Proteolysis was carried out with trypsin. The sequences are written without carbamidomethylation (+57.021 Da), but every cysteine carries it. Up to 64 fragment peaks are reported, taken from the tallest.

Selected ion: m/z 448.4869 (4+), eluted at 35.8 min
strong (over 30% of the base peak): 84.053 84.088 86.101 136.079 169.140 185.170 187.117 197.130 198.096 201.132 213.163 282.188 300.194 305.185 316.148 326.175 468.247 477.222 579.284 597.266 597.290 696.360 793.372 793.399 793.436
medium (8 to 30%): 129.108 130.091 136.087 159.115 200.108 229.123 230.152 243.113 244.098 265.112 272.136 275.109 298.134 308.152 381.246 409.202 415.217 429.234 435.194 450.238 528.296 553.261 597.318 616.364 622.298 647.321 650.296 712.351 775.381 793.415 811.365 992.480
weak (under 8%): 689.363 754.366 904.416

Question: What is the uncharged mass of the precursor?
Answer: Evaluating 4 × (m/z − 1.00728) gives 1789.918 Da.

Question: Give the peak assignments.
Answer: 305.19 is y3 +GTK; 468.25 is y4 +Y; 597.29 is y5 +E; 696.36 is y6 +V; 793.42 is y7 +P; 213.16 is b2 +VI; 300.19 is b3 +S; 528.30 is b5 +VE; 230.15 is y2-H2O; 450.24 is y4-H2O; 579.28 is y5-H2O; 282.19 is b3-H2O; 381.25 is b4-H2O; 185.17 is a2; 244.10 is int GDA; 316.15 is int SVE; 326.18 is int PVE; 415.22 is int SVEV; 429.23 is int ISVE

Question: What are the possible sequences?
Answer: {"VISVEVGDAQPVEYGTK": "secure, 99%"}

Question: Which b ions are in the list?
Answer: b2, b3 and b5.

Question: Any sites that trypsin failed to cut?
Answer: None were missed.